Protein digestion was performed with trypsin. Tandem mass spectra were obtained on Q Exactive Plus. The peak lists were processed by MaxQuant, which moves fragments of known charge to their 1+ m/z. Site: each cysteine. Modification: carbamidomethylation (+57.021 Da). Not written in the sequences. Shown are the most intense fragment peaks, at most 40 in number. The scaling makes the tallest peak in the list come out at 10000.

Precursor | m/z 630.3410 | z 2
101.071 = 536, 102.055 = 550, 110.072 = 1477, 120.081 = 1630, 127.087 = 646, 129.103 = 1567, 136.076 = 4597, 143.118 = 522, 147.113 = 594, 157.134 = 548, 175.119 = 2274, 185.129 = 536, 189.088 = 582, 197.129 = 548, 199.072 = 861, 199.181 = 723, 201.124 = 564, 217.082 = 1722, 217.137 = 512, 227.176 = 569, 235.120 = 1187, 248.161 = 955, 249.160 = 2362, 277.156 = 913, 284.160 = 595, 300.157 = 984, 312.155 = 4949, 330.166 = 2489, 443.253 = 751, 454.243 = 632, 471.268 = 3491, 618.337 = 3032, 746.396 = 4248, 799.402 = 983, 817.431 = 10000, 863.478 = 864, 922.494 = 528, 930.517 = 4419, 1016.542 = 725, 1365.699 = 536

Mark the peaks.
175.119: y1, 471.268: y4, 618.337: y5, 746.396: y6, 817.431: y7, 930.517: y8, 217.082: b2, 330.166: b3, 443.253: b4, 454.243: y4-NH3, 199.072: b2-H2O, 312.155: b3-H2O, 189.088: a2, 157.134: int(LA-CO), 185.129: int(LA), 199.181: int(LL-CO), 227.176: int(LL), 101.071: immonium Q, 120.081: immonium F

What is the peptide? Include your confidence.
DTLLAQFPQAR
Confidence: firm